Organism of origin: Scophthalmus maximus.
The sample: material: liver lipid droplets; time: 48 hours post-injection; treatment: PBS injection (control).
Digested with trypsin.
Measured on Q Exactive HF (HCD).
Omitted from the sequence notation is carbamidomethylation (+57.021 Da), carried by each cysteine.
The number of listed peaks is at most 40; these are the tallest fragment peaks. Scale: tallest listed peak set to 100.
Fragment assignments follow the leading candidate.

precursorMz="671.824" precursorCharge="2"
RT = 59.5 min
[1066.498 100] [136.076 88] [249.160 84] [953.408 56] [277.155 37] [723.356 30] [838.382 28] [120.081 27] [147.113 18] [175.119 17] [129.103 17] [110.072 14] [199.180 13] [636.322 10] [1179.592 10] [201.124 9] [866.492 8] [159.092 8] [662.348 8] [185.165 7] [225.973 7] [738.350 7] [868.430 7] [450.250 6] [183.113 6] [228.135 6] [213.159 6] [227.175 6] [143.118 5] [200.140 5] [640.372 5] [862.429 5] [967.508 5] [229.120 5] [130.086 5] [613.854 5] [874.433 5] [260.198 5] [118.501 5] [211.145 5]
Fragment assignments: immonium F (120.081), immonium Y (136.076), immonium W (159.092), y1 (175.119), int(LL-CO) (199.180), int(LD-CO) (201.124), int(LL) (227.175), int(LD) (229.120), a2 (249.160), b2 (277.155), y3 (450.250), y4 (636.322), y5 (723.356), y6 (838.382), y7 (953.408), y8 (1066.498), y9 (1179.592)
Likeliest peptide: YLLDDSWFQR (confident)
PTMs: none
Theoretical neutral mass: 1341.6354 Da
Bonds covered: 8 of 9
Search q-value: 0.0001
Neutral mass: 1341.633 Da
Order not shown by the fragments: F8-Q9